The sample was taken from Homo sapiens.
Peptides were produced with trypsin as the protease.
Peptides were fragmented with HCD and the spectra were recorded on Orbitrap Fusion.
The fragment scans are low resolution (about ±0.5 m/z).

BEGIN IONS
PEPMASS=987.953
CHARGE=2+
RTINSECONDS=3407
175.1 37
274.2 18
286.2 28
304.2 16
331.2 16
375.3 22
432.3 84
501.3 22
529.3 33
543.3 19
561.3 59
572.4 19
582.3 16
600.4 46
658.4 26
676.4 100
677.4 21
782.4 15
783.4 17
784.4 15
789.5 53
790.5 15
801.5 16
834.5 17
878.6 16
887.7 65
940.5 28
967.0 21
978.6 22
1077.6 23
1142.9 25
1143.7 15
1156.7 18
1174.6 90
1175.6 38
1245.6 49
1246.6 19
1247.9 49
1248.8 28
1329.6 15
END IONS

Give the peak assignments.
175.1: y(1), 274.2: y(2), 375.3: y(3), 432.3: y(4), 561.3: y(5), 676.4: y(6), 789.5: y(7), 940.5: y(8), 1077.6: y(9), 1174.6: y(10), 1245.6: y(11), 887.7: y(17)^2, 801.5: b(9), 658.4: y(6)-H2O, 878.6: y(17)-H2O^2, 600.4: b(7)-NH3, 783.4: b(9)-H2O, 543.3: b(6)-NH3 or y(5)-H2O, 677.4: y(6) iso1, 790.5: y(7) iso1, 1175.6: y(10) iso1, 1246.6: y(11) iso1

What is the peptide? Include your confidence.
{"SNPGGFGIAPHC[+47.9847]LDEGTVR": "very likely"}

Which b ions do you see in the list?
b9.

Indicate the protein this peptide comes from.
Centromere protein V (CENPV, Q7Z7K6), residues 229 to 247.